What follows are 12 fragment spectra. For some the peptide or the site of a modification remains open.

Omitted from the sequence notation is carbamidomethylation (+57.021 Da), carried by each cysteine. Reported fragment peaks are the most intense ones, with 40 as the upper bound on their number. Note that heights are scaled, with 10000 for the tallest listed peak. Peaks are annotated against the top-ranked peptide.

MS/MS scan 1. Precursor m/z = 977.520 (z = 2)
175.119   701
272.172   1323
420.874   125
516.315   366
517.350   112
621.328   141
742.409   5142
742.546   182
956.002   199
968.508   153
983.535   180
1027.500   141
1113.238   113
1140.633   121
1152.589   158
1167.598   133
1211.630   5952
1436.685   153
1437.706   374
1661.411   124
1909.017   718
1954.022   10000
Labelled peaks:
y1 175.119
y4 516.315
y6 742.409
y10++ 621.328
b11 1211.630
parent-NH3++ 968.508
Rank 1: ALITTPDRDLDPELVER picked at isotope +1
How sure: 90%
Calculated monoisotopic mass: 1952.0215 Da | Precursor neutral mass: 1953.025 Da (M+1 peak)

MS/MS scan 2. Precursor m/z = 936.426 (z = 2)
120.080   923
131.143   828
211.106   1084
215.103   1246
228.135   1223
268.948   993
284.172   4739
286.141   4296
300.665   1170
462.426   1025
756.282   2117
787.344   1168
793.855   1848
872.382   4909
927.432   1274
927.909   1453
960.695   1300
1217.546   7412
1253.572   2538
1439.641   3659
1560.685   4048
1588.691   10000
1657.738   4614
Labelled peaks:
y2 284.172
y11 1253.572
y13 1439.641
y14++ 793.855
y15 1657.738
b2 215.103
b3 286.141
b7 756.282
b15 1588.691
a15 1560.685
parent-H2O++ 927.432
parent-NH3++ 927.909
imm. F 120.080
Rank 1: VDAFGEDVSFELGAEHK, carrying a sodium ion in place of a proton (+21.982 Da) at an undetermined site
How sure: 40%
Other possibilities: other (confidence 60%)
Precursor neutral mass: 1870.837 Da

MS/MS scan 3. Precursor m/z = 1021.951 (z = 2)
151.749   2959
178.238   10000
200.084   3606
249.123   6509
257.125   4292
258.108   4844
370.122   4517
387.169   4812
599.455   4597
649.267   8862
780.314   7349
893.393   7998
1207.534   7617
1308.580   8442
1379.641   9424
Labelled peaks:
y5 649.267
y6 780.314
y7 893.393
y10 1207.534
y11 1308.580
y12 1379.641
b3-H2O 387.169
a2 249.123
internal QE 258.108
Rank 1: EFQEEATNSLLMDEEEK picked at isotope +1
How sure: 90%
Calculated monoisotopic mass: 2040.8834 Da | Precursor neutral mass: 2041.887 Da (M+1 peak)

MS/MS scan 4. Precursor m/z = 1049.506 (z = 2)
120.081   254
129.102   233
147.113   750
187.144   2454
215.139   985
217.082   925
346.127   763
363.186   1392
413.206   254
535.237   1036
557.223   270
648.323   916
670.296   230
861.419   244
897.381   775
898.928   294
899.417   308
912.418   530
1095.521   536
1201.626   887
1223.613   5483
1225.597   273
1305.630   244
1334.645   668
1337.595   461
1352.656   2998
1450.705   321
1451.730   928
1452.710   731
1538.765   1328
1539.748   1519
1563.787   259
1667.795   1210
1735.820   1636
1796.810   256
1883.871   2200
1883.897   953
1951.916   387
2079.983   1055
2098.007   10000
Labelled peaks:
y1 147.113
y3 363.186
y5 535.237
y6 648.323
y8 912.418
y11 1223.613
y12 1352.656
y13 1451.730
y14 1538.765
y15 1667.795
y16 1796.810
y16++ 898.928
y17 1883.871
b2 215.139
b12 1337.595
b13 1450.705
b14 1563.787
b16 1735.820
b18 1951.916
y1-H2O 129.102
y12-H2O 1334.645
b4-H2O 413.206
a2 187.144
parent 2098.007
internal SE 217.082
internal SEE 346.127
Rank 1: TLSEESVEPLTEILGDSEK with a sodium ion in place of a proton (+21.982 Da); the site is not settled
How sure: 90%
Precursor neutral mass: 2096.997 Da

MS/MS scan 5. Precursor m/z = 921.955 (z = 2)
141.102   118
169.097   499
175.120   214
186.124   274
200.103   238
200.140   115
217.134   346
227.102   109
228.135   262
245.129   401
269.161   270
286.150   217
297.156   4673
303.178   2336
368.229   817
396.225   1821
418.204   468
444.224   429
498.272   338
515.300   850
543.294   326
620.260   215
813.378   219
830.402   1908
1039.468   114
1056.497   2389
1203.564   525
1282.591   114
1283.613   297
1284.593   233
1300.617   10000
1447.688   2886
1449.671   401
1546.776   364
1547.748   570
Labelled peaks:
y1 175.120
y2 303.178
y3 418.204
y5 620.260
y7 830.402
y9 1056.497
y10 1203.564
y11 1300.617
y12 1447.688
b2 169.097
b3 297.156
b4 396.225
b5 543.294
y2-NH3 286.150
y7-NH3 813.378
y9-NH3 1039.468
a2 141.102
a3 269.161
a4 368.229
a5 515.300
internal AQ 200.103
internal QV-CO 200.140
internal FP-CO 217.134
internal PE 227.102
internal QV 228.135
internal FP 245.129
Rank 1: PAQVFPFPEPLSDDQR
How sure: 99%
Calculated monoisotopic mass: 1841.8948 Da | Precursor neutral mass: 1841.895 Da | Peptide ends: one end was not made by the enzyme

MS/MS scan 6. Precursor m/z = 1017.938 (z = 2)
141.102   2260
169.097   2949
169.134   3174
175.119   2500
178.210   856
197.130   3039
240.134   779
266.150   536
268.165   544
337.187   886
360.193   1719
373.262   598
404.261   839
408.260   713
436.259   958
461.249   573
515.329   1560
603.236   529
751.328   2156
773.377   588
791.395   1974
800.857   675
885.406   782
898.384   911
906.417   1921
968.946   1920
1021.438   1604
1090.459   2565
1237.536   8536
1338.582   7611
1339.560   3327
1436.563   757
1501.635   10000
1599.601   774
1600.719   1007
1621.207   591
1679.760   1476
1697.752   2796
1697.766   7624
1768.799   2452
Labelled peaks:
y1 175.119
y3 404.261
y6 791.395
y7 906.417
y8 1021.438
y11 1436.563
y12 1599.601
y14++ 898.384
b2 169.097
b3 240.134
b4 337.187
b5 436.259
y6-H2O 773.377
y9-H3PO4 1090.459
y10-H3PO4 1237.536
y11-H3PO4 1338.582
y12-H3PO4 1501.635
y12-H3PO4++ 751.328
y13-H3PO4 1600.719
y13-H3PO4++ 800.857
y14-H3PO4 1697.766
y15-H3PO4 1768.799
a2 141.102
a5 408.260
parent-H3PO4++ 968.946
internal PV-CO 169.134
internal PV 197.130
internal PAP 266.150
internal APV 268.165
internal PVY 360.193
Rank 1: APAPVYTFS[Phospho]DDEEETKR
How sure: 99%
Calculated monoisotopic mass: 2033.8619 Da | Precursor neutral mass: 2033.861 Da

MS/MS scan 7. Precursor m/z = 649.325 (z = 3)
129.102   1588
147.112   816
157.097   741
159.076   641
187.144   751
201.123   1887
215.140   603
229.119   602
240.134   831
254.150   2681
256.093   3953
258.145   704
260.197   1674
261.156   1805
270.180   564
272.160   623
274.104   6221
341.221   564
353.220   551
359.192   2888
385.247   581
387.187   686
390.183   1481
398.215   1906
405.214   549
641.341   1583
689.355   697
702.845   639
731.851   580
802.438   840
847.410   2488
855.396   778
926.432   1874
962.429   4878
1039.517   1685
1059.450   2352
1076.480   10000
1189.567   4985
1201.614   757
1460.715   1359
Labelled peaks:
y1 147.112
y2 261.156
y3 398.215
y7 847.410
y8 962.429
y9 1076.480
y10 1189.567
y13 1460.715
b2 159.076
b3 274.104
b4 387.187
y1-H2O 129.102
y9-NH3 1059.450
b3-H2O 256.093
a4 359.192
internal VG 157.097
internal TL-CO 187.144
internal DI-CO 201.123
internal TL 215.140
internal DI 229.119
internal VGT-H2O 240.134
internal GTL-H2O 254.150
internal VGT 258.145
internal IVG 270.180
internal GTL 272.160
internal LIN 341.221
internal GTLI 385.247
Rank 1: ASDIVGTLINN[Deamidated]SNTFHNK
How sure: 90%
Other possibilities: ASDIVGTLIN[Deamidated]NSNTFHNK (confidence 5%)
Calculated monoisotopic mass: 1944.9541 Da | Precursor neutral mass: 1944.953 Da

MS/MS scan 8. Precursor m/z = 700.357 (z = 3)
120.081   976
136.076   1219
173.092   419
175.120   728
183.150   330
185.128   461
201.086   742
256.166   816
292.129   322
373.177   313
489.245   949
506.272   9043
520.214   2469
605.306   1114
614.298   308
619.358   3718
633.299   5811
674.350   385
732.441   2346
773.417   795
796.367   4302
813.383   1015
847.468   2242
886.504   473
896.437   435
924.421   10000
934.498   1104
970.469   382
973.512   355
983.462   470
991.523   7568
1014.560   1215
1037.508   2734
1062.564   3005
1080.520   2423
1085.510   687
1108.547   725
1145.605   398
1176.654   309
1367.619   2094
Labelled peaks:
y1 175.120
y4 506.272
y5 619.358
y6 732.441
y7 847.468
y8 934.498
y9 991.523
y10 1062.564
b5 520.214
b6 633.299
b7 796.367
b8 924.421
b9 1037.508
b10 1108.547
b13 1367.619
y4-NH3 489.245
y9-H2O 973.512
a6 605.306
internal LA 185.128
internal YQ 292.129
imm. Y 136.076
Rank 1: LN[Ammonia-loss]GHDIYQLAGSDIIPYAR
How sure: 70%
Other possibilities: other (confidence 30%)
Precursor neutral mass: 2098.049 Da

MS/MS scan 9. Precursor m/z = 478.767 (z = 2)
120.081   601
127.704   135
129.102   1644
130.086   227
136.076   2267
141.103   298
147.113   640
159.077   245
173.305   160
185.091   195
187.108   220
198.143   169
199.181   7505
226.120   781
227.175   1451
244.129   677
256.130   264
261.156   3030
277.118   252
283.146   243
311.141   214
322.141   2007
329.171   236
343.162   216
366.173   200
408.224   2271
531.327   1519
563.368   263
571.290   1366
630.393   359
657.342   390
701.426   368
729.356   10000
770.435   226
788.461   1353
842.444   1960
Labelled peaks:
y1 147.113
y2 261.156
y3 408.224
y4 571.290
y6 729.356
y7 842.444
b2 227.175
y1-H2O 129.102
y1-NH3 130.086
y2-NH3 244.129
a2 199.181
internal SA 159.077
internal YF-CO 283.146
internal YF 311.141
internal SAY 322.141
imm. F 120.081
imm. Y 136.076
Rank 1: IISAYFNK picked at isotope +1
How sure: 99%
Calculated monoisotopic mass: 954.5175 Da | Precursor neutral mass: 955.519 Da (M+1 peak)

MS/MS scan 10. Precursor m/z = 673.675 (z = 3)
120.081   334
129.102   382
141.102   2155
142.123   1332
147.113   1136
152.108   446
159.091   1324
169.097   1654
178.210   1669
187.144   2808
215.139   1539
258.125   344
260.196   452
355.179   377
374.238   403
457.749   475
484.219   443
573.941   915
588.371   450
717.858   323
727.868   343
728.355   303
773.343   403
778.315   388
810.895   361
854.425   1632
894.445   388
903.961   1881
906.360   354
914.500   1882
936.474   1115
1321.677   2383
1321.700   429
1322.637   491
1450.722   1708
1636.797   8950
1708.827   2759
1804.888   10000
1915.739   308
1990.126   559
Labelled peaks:
y1 147.113
y2 260.196
y3 374.238
y5 588.371
y8 936.474
y12 1321.677
y13 1450.722
y14 1636.797
y15++ 854.425
y16 1804.888
b2 215.139
y1-H2O 129.102
y16-NH3++ 894.445
a2 187.144
internal PA-CO 141.102
internal PA 169.097
internal AW 258.125
internal PAW 355.179
internal PAWE 484.219
imm. W 159.091
Rank 1: LTPAWEGTNLPNDTLNLK with a sodium ion in place of a proton (+21.982 Da) (unlocalised)
How sure: 90%
Precursor neutral mass: 2018.003 Da

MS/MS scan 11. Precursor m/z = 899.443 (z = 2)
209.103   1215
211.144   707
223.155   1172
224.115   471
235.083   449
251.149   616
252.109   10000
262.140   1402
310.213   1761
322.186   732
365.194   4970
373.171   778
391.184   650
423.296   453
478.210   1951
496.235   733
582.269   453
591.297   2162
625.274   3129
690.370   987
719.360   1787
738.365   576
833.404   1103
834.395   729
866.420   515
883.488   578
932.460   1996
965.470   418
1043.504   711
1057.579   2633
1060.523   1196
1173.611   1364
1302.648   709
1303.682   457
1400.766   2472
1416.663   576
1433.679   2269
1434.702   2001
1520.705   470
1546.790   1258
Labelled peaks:
y2 262.140
y3 391.184
y7 719.360
y8 833.404
y9 932.460
y10 1060.523
y11 1173.611
y12 1302.648
y13 1433.679
y14 1546.790
b2 252.109
b3 365.194
b4 496.235
b5 625.274
b6 738.365
b7 866.420
b8 965.470
y3-H2O 373.171
y10-NH3 1043.504
y13-NH3 1416.663
a2 224.115
internal HI-CO 223.155
internal HI 251.149
Rank 1: [Carbamyl]-AHIMEIQVNGGTIEDK
How sure: 85%
Other possibilities: other (confidence 15%)
Calculated monoisotopic mass: 1796.8727 Da | Precursor neutral mass: 1796.871 Da

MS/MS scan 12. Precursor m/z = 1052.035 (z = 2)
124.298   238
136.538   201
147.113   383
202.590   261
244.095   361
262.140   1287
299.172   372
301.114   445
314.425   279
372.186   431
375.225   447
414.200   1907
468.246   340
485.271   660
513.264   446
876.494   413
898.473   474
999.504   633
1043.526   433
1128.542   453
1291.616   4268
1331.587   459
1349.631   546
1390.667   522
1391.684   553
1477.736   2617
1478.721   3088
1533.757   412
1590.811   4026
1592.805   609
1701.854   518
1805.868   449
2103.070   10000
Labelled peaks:
y1 147.113
y2 262.140
y3 375.225
y8 876.494
y10 1128.542
y11 1291.616
y12 1390.667
y13 1477.736
y14 1590.811
b3 299.172
b4 414.200
b5 513.264
a5 485.271
parent-NH3++ 1043.526
parent 2103.070
internal QD 244.095
internal GQD 301.114
Rank 1: LGQDVLSVYETPSFGLLDK with a sodium ion in place of a proton (+21.982 Da); the site is not settled
How sure: 90%
Precursor neutral mass: 2102.055 Da

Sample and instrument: The study covers Spodoptera frugiperda and Trichoplusia ni. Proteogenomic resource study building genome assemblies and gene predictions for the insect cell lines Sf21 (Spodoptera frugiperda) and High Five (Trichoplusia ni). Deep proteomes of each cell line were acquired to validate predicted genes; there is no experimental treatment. Protein cleavage by trypsin. Charge deconvolution was applied to those fragments whose charge was readable.